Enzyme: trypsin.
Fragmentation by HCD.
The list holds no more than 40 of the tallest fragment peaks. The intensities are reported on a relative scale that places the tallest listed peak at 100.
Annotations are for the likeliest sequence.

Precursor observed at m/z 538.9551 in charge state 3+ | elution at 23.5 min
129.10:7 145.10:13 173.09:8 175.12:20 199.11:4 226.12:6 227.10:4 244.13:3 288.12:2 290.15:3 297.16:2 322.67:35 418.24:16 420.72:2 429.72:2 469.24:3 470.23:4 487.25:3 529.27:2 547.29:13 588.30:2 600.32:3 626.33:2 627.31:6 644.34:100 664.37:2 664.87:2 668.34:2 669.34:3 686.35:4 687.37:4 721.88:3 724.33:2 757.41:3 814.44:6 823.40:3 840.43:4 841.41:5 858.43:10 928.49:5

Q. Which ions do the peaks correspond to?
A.
y1 175.12
y2 290.15
y3 418.24
y4 547.29
y5 644.34
y5^2+ 322.67
y7 814.44
y8 928.49
y11^2+ 600.32
y12^2+ 664.37
y13^2+ 721.88
b2 173.09
b3 288.12
b5 487.25
b5^2+ 244.13
b6 588.30
b7 687.37
b9 858.43
b9^2+ 429.72
y4-18 529.27
y5-18 626.33
y5-17 627.31
b5-18 469.24
b5-17 470.23
b9-18 840.43
b9-17 841.41
b9-18^2+ 420.72
a2 145.10
int PE-28 199.11
int PE 227.10
y12^2+ 13C 664.87

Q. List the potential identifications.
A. TADKATVNGLPEKDR
Confidence: 0.99

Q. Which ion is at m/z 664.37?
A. That's y12^2+ at m/z 664.37, in other words the last 12 residues (KATVNGLPEKDR), charge 2+.

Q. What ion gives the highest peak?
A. m/z 644.34 is labelled y5, which refers to the last 5 residues (PEKDR), charge 1+.

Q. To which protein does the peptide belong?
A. Leukocyte-associated immunoglobulin-like receptor 1 (LAIR1, Q6GTX8), residues 220 to 234.